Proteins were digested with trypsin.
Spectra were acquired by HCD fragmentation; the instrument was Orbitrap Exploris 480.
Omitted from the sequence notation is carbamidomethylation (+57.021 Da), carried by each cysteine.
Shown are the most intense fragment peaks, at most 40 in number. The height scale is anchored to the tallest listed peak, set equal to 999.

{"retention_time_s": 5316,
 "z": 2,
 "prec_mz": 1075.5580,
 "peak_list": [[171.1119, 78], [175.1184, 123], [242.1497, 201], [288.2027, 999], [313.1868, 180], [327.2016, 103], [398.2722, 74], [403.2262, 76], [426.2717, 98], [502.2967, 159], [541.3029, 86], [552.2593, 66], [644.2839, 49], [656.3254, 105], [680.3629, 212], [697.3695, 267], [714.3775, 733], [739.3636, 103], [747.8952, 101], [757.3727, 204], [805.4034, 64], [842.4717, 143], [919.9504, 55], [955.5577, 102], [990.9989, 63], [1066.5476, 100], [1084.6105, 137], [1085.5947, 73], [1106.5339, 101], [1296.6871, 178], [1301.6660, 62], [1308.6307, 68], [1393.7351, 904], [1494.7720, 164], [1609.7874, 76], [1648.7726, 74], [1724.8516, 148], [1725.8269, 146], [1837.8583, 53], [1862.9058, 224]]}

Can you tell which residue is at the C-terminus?
Arginine, written R.

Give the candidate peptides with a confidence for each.
VAAALDDTPPDELKPDVDIR
Certainty: confident

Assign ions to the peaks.
175.1184 y1; 288.2027 y2; 403.2262 y3; 502.2967 y4; 714.3775 y6; 842.4717 y7; 955.5577 y8; 1084.6105 y9; 1296.6871 y11; 1393.7351 y12; 697.3695 y12(2+); 1494.7720 y13; 747.8952 y13(2+); 1609.7874 y14; 805.4034 y14(2+); 1724.8516 y15; 171.1119 b2; 242.1497 b3; 313.1868 b4; 426.2717 b5; 541.3029 b6; 656.3254 b7; 757.3727 b8; 1308.6307 b13; 1862.9058 b18; 739.3636 b8-H2O; 1066.5476 precursor-H2O(2+); 327.2016 int. AAAL; 680.3629 int. PPDELK

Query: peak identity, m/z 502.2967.
mz=502.2967; ion=y4; description=the last 4 residues (VDIR), charge 1+

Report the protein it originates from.
5' DNA nuclease (RL1706, Q1MIK9, Rhizobium johnstonii), residues 53 to 72; number of other genes with the same peptide: 13.